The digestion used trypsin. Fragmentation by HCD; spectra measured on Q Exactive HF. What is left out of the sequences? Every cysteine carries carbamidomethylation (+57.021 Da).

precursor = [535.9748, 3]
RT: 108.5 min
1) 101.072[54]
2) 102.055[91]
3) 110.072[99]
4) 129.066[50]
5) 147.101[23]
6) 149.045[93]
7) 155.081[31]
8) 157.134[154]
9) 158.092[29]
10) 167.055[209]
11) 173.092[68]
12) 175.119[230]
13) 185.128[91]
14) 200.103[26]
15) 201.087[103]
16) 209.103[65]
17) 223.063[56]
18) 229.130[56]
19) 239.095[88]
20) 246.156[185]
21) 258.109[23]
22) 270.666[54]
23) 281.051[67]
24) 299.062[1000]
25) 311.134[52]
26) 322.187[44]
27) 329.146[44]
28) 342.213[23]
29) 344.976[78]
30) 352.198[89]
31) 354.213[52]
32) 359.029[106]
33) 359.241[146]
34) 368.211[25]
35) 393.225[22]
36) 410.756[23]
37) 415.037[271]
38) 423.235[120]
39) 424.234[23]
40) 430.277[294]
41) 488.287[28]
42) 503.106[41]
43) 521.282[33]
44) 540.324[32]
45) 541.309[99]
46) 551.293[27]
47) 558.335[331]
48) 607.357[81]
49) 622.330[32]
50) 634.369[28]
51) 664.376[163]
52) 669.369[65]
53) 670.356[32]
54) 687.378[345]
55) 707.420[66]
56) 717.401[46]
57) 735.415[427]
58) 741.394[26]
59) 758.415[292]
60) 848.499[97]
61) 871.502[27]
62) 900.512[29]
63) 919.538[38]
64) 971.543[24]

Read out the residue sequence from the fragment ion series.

Precursor m/z = 535.9748, charge = 3+, neutral mass = 1604.903 Da.

y series, C-terminal residue first, counted from water plus a proton (19.018):
y1 175.119: +156.101 = R
y2 246.156: +71.037 = A
y3 359.241: +113.085 = L/I
y4 430.277: +71.036 = A
y5 558.335: +128.058 = Q
y6 687.378: +129.043 = E
y7 758.415: +71.037 = A
y8 871.502: +113.087 = L/I
MH+ exceeds the last y ion by 734.41, corresponding to an unassigned stretch

Stepping through the b ions from the N-terminus, beginning from a proton (1.007):
b ion 352.198: +351.191 = an unassigned stretch
b ion 423.235: +71.037 = A
b ion 607.357: +184.122 = possibly A + L/I (order not shown)
b ion 664.376: +57.019 = G
b ion 735.415: +71.039 = A
b ion 848.499: +113.084 = L/I
b ion 919.538: +71.039 = A

Reading, N- to C-terminus: (351.191 Da)A(184.122 Da)GALAEQALAR (unresolved stretches are given as masses). Mass does not tell L from I, so L stands for either.

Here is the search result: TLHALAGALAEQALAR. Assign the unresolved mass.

TLH accounts for the 351.191 gap (calc. 351.191).
LA accounts for the 184.122 gap (calc. 184.121).
Its calculated mass is 1604.900 Da, and the precursor gives 1604.903.

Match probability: 99%
Fragment ions: 175.12 -> y1 +R; 246.16 -> y2 +A; 359.24 -> y3 +L; 430.28 -> y4 +A; 558.34 -> y5 +Q; 687.38 -> y6 +E; 758.42 -> y7 +A; 871.50 -> y8 +L; 352.20 -> b3 +TLH; 423.24 -> b4 +A; 607.36 -> b6 +LA; 664.38 -> b7 +G; 735.42 -> b8 +A; 368.21 -> b8++; 848.50 -> b9 +L; 919.54 -> b10 +A; 158.09 -> y1-NH3; 229.13 -> y2-NH3; 342.21 -> y3-NH3; 541.31 -> y5-NH3; 669.37 -> y6-H2O; 670.36 -> y6-NH3; 741.39 -> y7-NH3; 717.40 -> b8-H2O; 707.42 -> a8; 129.07 -> int AG; 157.13 -> int AL-CO; 173.09 -> int AE-CO; 185.13 -> int AL; 200.10 -> int QA; 201.09 -> int AE; 209.10 -> int HA; 258.11 -> int EQ; 311.13 -> int AEQ-H2O; 322.19 -> int LHA; 329.15 -> int AEQ; 393.23 -> int HALA; 101.07 -> immonium Q; 102.06 -> immonium E; 110.07 -> immonium H